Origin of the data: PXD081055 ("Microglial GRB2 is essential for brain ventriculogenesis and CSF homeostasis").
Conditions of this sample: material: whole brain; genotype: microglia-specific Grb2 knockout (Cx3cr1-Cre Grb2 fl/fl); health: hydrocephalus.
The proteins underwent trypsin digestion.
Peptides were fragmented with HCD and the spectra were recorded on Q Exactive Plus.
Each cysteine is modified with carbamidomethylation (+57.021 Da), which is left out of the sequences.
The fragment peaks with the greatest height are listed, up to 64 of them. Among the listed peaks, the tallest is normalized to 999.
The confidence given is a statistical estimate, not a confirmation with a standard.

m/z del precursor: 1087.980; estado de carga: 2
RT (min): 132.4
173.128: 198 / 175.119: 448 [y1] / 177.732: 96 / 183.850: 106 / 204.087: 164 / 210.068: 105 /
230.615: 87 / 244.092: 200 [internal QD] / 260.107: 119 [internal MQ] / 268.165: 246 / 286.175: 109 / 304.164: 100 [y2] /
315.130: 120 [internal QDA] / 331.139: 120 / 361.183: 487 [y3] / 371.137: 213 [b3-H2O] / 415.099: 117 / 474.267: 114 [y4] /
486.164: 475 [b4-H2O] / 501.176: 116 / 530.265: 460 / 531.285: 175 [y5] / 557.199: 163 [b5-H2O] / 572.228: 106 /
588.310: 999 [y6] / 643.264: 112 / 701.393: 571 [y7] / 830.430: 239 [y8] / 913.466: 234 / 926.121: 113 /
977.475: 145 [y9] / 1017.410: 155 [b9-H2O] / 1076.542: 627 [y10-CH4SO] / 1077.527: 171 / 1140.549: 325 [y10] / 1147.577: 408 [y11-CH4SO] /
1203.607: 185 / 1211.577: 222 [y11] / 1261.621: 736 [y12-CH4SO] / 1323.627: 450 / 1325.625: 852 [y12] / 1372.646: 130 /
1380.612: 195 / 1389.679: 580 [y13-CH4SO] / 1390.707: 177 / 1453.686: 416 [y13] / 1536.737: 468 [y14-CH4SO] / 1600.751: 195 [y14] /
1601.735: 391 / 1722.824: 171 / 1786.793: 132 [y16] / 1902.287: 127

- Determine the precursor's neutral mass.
  With 1.00728 as the proton mass, (m/z − 1.00728) × 2 = 2173.945 Da.

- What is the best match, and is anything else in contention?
  EMQDAFQNAYM(ox)ELGGLGER
Estimated confidence: 0.99

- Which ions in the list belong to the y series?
  y1, y2, y3, y4, y5, y6, y7, y8, y9, y10, y11, y12, y13, y14 and y16.